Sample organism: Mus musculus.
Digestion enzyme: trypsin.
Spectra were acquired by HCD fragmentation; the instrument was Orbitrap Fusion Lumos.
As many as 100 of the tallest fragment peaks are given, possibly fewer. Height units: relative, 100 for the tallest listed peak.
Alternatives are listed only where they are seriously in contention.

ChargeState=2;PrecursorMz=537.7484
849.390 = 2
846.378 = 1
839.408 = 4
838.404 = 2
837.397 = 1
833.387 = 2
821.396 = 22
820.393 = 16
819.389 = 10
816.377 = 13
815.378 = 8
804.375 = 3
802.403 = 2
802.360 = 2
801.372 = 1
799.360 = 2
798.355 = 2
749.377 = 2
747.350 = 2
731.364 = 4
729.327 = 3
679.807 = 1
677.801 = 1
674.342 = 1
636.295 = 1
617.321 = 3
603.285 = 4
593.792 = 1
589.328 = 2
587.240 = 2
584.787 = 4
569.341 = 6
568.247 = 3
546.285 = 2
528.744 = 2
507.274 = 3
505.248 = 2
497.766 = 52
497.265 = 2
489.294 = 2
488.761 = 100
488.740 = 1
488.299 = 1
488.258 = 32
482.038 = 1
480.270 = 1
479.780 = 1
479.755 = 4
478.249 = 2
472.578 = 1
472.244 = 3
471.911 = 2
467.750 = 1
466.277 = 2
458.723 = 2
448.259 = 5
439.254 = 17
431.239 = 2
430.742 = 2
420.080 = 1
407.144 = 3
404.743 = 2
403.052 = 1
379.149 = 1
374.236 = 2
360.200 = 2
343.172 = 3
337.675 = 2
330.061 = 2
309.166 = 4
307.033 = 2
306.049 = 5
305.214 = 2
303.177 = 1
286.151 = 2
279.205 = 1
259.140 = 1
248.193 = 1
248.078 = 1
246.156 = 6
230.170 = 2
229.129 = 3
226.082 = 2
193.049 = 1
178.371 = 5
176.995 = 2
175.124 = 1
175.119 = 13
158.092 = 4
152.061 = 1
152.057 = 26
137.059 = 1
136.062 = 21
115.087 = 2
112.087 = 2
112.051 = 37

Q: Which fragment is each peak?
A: 488.76 (parent-98^2) | 488.26 (y_6) | 175.12 (y_1) | 246.16 (y_2) | 603.29 (y_7) | 731.36 (b_6-98) | 158.09 (y_1-17) | 229.13 (y_2-17) | 617.32 (b_4-98) | 343.17 (y_4-17) | 431.24 (y_5) | 587.24 (b_2) | 360.20 (y_4) | 802.40 (b_7-98) | 305.21 (intact tag) | 286.15 (y_3-17) | 112.09 (R-17 immonium) | 546.29 (b_3-98) | 528.74 (parent-18^2) | 303.18 (y_3) | 674.34 (b_5-98)

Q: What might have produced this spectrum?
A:
1. [TMTpro]-S[Phospho]DGAGGAR, 99%